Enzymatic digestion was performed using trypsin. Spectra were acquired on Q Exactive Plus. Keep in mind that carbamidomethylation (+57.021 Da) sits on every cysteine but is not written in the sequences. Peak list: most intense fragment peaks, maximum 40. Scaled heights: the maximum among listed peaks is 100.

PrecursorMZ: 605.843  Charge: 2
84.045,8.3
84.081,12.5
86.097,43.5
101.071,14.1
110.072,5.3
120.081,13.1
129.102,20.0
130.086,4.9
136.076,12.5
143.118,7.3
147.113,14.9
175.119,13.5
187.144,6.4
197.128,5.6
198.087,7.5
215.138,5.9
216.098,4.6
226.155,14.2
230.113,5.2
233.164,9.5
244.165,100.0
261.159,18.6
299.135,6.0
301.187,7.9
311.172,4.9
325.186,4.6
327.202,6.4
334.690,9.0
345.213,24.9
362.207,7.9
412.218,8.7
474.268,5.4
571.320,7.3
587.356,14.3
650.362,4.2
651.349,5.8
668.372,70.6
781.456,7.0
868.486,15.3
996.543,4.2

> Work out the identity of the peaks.
175.119 -> y1, 474.268 -> y4, 571.320 -> y5, 668.372 -> y6, 334.690 -> y6(2+), 781.456 -> y7, 868.486 -> y8, 996.543 -> y9, 215.138 -> b2, 650.362 -> y6-18, 651.349 -> y6-17, 197.128 -> b2-18, 325.186 -> b3-18, 412.218 -> b4-18, 187.144 -> a2, 84.045 -> immonium E-18, 86.097 -> immonium L/I, 101.071 -> immonium Q

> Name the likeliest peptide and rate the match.
1. LTQSLPPGLER | firm

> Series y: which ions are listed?
y1, y4, y5, y6, y7, y8 and y9.